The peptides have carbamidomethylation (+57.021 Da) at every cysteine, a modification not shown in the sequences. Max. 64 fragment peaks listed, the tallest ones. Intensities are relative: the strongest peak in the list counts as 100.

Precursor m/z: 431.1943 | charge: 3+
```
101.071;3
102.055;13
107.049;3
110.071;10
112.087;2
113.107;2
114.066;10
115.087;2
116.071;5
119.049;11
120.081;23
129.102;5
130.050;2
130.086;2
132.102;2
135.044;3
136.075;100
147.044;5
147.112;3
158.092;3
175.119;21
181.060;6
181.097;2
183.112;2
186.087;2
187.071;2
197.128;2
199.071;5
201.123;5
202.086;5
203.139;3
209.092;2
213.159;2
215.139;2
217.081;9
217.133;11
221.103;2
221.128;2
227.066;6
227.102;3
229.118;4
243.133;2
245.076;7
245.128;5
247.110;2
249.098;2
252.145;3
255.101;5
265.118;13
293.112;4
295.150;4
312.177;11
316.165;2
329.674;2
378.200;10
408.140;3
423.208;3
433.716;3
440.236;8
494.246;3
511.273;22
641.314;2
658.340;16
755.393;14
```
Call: YEDEPFAQHR (prob. 99%)
Elemental formula: C57H78N16O19; Calculated monoisotopic mass: 1290.5629 Da; Error: -1.4 ppm; Matched intensity: 75%; Bond coverage: 8 of 9; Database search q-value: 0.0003; Neutral mass: 1290.561 Da; Stretches of unproven order: Y1-E2
Peak annotations: 101.071 Imm-Q; 102.055 Imm-E; 110.071 Imm-H; 112.087 Imm-R-NH3; 120.081 Imm-F; 136.075 Imm-Y; 158.092 y1-NH3; 175.119 y1; 209.092 internal EP-H2O; 217.081 internal ED-CO; 217.133 internal PF-CO; 227.066 internal ED-H2O; 227.102 internal EP; 245.076 internal ED; 245.128 internal PF; 265.118 a2; 293.112 b2; 295.150 y2-NH3; 312.177 y2; 316.165 internal PFA; 329.674 y5²⁺; 378.200 y6²⁺; 408.140 b3; 423.208 y3-NH3; 433.716 y7-H2O²⁺; 440.236 y3; 494.246 y4-NH3; 511.273 y4; 641.314 y5-NH3; 658.340 y5; 755.393 y6

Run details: This one is from Rattus norvegicus. Experimental condition: method: nanoLC-MS/MS, data-dependent acquisition, label-free. The sample was digested using trypsin.